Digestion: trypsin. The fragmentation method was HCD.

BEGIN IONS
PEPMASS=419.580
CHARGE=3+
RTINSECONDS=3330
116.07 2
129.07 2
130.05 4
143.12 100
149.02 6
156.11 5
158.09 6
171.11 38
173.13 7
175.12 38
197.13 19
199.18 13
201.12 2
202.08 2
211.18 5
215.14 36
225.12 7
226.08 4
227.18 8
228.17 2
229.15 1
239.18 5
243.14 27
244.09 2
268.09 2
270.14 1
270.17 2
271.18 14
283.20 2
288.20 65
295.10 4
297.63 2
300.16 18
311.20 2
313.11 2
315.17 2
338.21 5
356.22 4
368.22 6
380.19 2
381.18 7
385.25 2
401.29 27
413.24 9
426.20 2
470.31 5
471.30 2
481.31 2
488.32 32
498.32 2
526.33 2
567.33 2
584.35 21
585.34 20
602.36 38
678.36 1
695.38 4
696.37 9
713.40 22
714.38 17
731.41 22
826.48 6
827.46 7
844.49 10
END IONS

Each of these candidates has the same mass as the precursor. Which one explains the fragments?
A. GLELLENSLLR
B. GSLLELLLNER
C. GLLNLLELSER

GLELLENSLLR, candidate A.

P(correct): 99%
Matched peaks:
143.12	a2
158.09	y1-NH3
171.11	b2
173.13	int. SL-CO
175.12	y1
199.18	int. LL-CO
201.12	int. SL
202.08	int. NS
215.14	int. LE-CO
225.12	int. LE-H2O
226.08	int. EN-H2O
227.18	int. LL
243.14	int. LE
244.09	int. EN
271.18	y2-NH3
288.20	y2
300.16	b3
315.17	int. NSL
338.21	int. LEL-H2O
356.22	int. LEL
385.25	a4
401.29	y3
413.24	b4
470.31	y4-H2O
488.32	y4
526.33	b5
584.35	y5-H2O
585.34	y5-NH3
602.36	y5
713.40	y6-H2O
714.38	y6-NH3
731.41	y6
826.48	y7-H2O
827.46	y7-NH3
844.49	y7